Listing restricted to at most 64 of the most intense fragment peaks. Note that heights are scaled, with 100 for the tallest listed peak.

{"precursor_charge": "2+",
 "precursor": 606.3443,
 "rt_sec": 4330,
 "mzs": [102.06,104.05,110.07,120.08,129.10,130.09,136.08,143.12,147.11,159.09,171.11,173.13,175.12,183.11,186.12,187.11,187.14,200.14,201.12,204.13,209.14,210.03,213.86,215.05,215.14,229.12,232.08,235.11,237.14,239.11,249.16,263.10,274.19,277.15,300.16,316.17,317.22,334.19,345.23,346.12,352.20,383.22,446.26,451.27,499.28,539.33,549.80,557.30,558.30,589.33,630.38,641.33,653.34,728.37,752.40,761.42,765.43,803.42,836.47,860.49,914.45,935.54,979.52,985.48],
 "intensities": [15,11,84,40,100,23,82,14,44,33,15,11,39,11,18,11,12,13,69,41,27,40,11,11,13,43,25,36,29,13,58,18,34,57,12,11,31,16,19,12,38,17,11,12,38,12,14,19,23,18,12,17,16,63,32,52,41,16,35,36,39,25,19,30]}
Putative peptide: LTHVMALELGK
Reliability: very strong, 99%
Modifications: none; Elemental formula: C54H94N14O15S; Mass error: -0.3 ppm; Bonds covered: 10 of 10; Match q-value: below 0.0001; Stretches of unproven order: none
Fragment ions:
ion	m/z
y1-H2O	129.10
Imm-H	110.07
y7	761.42
y1	147.11
y2	204.13
b3	352.20
y9++	499.28
y8	860.49
y3	317.22
y1-NH3	130.09
y2-H2O	186.12
b3-H2O	334.19
b6	653.34
Imm-E	102.06
y10++	549.80
b2	215.14
b4	451.27
a2	187.14
y6	630.38
Imm-M	104.05
y2-NH3	187.11
y4	446.26
Looks chimeric with: DLAWSSHLER [z=2] - y1 175.12, b2 229.12, b3 300.16, y6 728.37, y7 914.45, y8 985.48

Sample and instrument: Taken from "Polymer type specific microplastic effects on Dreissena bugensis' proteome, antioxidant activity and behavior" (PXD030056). Species: Dreissena rostriformis bugensis. Digestive gland lysed in urea/thiourea/CHAPS buffer, sonicated, reduced, alkylated and trypsin-digested in solution; nano-LC on PepMap C18 (50 cm) with 170 min gradient; Q Exactive HF-X data-dependent acquisition, top 15. The sample: material: digestive gland. Protease used: trypsin. Note that the instrument was Q Exactive HF-X.